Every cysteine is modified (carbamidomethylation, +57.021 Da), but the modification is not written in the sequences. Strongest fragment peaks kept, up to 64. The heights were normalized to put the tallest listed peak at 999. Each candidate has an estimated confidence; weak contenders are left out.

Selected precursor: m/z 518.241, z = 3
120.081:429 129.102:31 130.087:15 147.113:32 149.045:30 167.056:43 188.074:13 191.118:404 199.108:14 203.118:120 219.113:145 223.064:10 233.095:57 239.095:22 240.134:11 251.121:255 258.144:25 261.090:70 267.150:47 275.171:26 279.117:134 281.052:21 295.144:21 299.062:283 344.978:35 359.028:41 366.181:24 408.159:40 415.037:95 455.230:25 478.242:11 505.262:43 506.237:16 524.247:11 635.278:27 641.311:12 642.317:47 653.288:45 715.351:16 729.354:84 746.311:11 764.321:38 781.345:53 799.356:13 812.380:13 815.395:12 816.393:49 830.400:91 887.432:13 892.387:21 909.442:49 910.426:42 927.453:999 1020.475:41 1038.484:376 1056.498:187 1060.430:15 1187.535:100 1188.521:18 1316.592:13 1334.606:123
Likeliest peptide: AFFMEPTSHTEQK (confident)
Share of listed intensity explained: 78%; Cleavages seen: 10 of 12; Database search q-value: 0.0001
Annotated peaks:
927.453 y8
120.081 imm F
191.118 a2
1038.484 y9-H2O
251.121 int FM-CO
1056.498 y9
219.113 b2
279.117 int FM
1334.606 y11
1187.535 y10
830.400 y7
729.354 y6
261.090 int ME
233.095 int ME-CO
909.442 y8-H2O
267.150 int FF-CO
642.317 y5
653.288 int PTSHTE
505.262 y4
910.426 y8-NH3
408.159 int FME
147.113 y1
129.102 y1-H2O
275.171 y2
258.144 y2-NH3
455.230 y8-H2O(2+)
366.181 b3
295.144 int FF
130.087 y1-NH3
199.108 int PT
1316.592 y11-H2O
524.247 int PTSHT

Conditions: Species listed for the study: Spodoptera frugiperda and Trichoplusia ni. The sample: strain: High Five; material: cells; extract: tryptic peptides, high pH reversed-phase prefractionated; method: MaxQuant Andromeda peak list, HCD FTMS. Enzymatic digestion was performed using trypsin. Peaks come from MaxQuant's processed lists, in which most multiply charged fragments are given as 1+.